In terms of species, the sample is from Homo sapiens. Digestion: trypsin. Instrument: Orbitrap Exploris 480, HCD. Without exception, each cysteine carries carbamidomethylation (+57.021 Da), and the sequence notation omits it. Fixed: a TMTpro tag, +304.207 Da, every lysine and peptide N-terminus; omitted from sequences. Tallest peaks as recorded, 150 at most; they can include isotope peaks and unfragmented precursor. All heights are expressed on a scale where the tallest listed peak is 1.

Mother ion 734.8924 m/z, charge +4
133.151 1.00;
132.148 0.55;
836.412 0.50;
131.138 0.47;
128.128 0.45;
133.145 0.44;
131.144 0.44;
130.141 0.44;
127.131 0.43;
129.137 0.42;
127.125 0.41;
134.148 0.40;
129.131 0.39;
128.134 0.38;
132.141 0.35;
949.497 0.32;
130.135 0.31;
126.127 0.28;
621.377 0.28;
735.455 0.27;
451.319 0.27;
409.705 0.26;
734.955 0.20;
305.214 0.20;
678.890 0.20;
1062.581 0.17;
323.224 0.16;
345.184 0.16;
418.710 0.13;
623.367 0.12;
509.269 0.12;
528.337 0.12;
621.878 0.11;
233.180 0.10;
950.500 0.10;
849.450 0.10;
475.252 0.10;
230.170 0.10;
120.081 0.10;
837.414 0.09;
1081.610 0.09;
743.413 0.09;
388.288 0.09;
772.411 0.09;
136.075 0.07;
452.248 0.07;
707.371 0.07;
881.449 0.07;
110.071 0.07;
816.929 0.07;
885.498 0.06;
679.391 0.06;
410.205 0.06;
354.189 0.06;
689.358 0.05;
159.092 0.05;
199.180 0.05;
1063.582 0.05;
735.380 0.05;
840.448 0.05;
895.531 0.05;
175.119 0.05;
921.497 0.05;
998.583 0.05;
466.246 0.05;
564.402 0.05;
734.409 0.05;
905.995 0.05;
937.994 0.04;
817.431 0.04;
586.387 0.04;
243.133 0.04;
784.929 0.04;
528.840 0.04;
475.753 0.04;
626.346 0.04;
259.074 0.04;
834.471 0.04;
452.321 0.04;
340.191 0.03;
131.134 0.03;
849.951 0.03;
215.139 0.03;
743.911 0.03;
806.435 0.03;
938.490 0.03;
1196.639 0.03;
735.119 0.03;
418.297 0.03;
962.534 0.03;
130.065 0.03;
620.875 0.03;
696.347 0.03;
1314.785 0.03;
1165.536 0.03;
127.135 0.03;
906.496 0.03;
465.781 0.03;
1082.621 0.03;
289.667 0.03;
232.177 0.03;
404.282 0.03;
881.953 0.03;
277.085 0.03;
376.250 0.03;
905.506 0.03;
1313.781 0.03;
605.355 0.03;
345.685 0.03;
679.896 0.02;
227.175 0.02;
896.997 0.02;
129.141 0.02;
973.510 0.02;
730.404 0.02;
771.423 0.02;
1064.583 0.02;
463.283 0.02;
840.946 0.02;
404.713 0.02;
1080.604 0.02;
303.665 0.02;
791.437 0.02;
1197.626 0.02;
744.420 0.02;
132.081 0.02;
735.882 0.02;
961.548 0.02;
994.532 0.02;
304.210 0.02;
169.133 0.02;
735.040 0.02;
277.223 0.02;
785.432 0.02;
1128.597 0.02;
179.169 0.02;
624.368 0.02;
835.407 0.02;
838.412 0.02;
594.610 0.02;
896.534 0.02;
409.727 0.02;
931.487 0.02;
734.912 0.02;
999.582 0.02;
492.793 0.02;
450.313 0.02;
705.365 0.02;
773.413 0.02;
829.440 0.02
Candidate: M(ox)GPTELLIEM(ox)EDWKGDK
Confidence in the match: near certain, 99%
Close rivals: none
Molecular formula: C111[13C]21H213N23[15N]6O40S2
Calculated mass: 2935.5493 Da
Precursor error: -3.0 ppm
Intensity explained: 76%
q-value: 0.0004
Protein match: Fibrinogen beta chain (FGB, P02675)
Protein's organism: Homo sapiens
Order taken from the database: P3-T4, G15-D16
Fragment annotation: y(1) (451.319), y(3) (623.367), y(4)²⁺ (528.337), y(5)²⁺ (621.377), y(6)²⁺ (678.890), y(7)²⁺ (743.413), y(8)²⁺ (816.929), y(9)²⁺ (881.449), y(10)²⁺ (937.994), y(11)²⁺ (994.532), b(1) (452.248), b(2) (509.269), b(4) (707.371), b(5) (836.412), b(6) (949.497), b(7) (1062.581), y(3)-H2O (605.355), y(8)-CH4SO²⁺ (784.929), y(9)-CH4SO²⁺ (849.450), y(10)-CH4SO²⁺ (905.995), y(11)-CH4SO²⁺ (962.534), b(4)-H2O (689.358), b(5)-CH4SO (772.411), b(6)-CH4SO (885.498), b(6)-H2O (931.487), b(7)-CH4SO (998.583), a(6) (921.497), LL-CO internal (199.180), EL-CO internal (215.139), LL internal (227.175), EL internal (243.133), EM(ox)-H2O internal (259.074), EM(ox) internal (277.085), DWK internal (734.409), DWKG internal (791.437), immonium W (159.092), whole tag (305.214), reporter (126.127), reporter (127.125), reporter (127.131), reporter (127.135), reporter (128.128), reporter (128.134), reporter (129.131), reporter (129.137), reporter (129.141), reporter (130.135), reporter (130.141), reporter (131.134), reporter (131.138), reporter (131.144), reporter (132.141), reporter (132.148), reporter (133.145), reporter (133.151), reporter (134.148), y(1) 13C (452.321), y(4)²⁺ 13C (528.840), y(5)²⁺ 13C (621.878), y(3) 13C (624.368), y(6)²⁺ 13C (679.391), y(6)²⁺ 13C2 (679.896), y(7)²⁺ 13C (743.911), y(7)²⁺ 13C2 (744.420), b(5)-CH4SO 13C (773.413), y(8)-CH4SO²⁺ 13C (785.432), y(8)²⁺ 13C (817.431), b(5) 13C (837.414), b(5) 13C2 (838.412), y(9)-CH4SO²⁺ 13C (849.951), y(9)²⁺ 13C (881.953), y(10)-CH4SO²⁺ 13C (906.496), y(10)²⁺ 13C (938.490), b(6) 13C (950.500), b(7)-CH4SO 13C (999.582), b(7) 13C (1063.582), b(7) 13C2 (1064.583)